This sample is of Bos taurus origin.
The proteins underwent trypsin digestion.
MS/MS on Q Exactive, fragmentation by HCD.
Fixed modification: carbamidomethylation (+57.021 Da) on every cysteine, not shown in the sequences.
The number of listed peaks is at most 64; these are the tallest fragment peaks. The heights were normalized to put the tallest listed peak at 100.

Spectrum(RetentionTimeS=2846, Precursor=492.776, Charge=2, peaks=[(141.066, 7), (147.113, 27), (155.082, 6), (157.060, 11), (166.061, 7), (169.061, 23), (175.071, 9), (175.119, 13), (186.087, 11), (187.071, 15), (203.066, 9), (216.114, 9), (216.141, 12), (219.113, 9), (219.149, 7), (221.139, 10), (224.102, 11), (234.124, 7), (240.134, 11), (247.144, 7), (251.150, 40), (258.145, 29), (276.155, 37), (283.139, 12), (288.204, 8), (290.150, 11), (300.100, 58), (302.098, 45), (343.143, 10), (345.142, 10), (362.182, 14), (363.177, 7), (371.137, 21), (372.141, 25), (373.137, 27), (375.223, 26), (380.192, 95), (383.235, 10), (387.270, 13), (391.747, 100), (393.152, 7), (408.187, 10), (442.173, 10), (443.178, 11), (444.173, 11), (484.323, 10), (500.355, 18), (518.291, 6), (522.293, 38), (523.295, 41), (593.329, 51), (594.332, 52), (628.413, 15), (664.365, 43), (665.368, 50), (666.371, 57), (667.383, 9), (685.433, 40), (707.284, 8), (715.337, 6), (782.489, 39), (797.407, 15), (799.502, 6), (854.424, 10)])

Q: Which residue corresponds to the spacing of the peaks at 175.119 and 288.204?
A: Delta = 113.085; match: leucine or isoleucine (L/I) (residue mass 113.084).

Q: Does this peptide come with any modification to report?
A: Negative.

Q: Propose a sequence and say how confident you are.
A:
#1 SDPGQLVLR (0.99)

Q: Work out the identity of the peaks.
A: {"y1": 175.12, "y2": 288.20, "y3": 387.27, "y4": 500.36, "y5": 628.41, "y6": 685.43, "y7": 782.49, "y7 2+": 391.75, "b2": 203.07, "y7-NH3 2+": 383.24, "a2": 175.07}
Likely also present: EGMAAFVEK/2 at m/z 491.24, with y1 147.11, b2 187.07, y2 276.16, y3 375.22, y4 522.29, y5 593.33, y6 664.37